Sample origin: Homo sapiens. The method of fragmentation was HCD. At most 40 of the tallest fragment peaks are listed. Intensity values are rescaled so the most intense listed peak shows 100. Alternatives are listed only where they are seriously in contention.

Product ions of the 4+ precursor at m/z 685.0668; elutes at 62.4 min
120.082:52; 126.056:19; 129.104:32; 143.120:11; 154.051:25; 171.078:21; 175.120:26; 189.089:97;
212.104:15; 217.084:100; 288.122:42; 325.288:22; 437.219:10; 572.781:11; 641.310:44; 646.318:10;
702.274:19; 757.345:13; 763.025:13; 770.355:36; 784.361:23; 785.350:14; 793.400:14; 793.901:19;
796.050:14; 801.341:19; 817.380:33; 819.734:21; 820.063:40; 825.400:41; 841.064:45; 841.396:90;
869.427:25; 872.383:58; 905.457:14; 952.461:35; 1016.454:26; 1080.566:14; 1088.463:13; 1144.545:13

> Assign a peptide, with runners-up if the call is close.
- SEAVADREDDPNFFKM[Oxidation]VEGFFDR (99%)

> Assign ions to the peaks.
imm F: 120.08
y1: 175.12
a2: 189.09
int PN: 212.10
b2: 217.08
b3: 288.12
y3: 437.22
y9^2: 572.78
y5: 641.31
y10^2: 646.32
y6: 770.36
y19^3: 784.36
y13-CH4SO^2: 793.40
y13-CH4SO^2 iso1: 793.90
y20^3: 817.38
y13^2: 825.40
y21^3: 841.06
y21^3 iso1: 841.40
y7: 869.43
y8-CH4SO: 952.46
y8: 1016.45
b10: 1088.46
y9: 1144.55

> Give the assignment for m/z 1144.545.
Peak at m/z 1144.545, assigned y9: the last 9 residues (KMVEGFFDR), charge 1+.

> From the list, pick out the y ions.
y1, y3, y5, y6, y7, y8, y9, y10, y13, y19, y20 and y21.

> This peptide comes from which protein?
Glutamate dehydrogenase 1, mitochondrial (GLUD1, P00367), residues 54 to 76.

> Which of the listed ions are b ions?
b2, b3 and b10.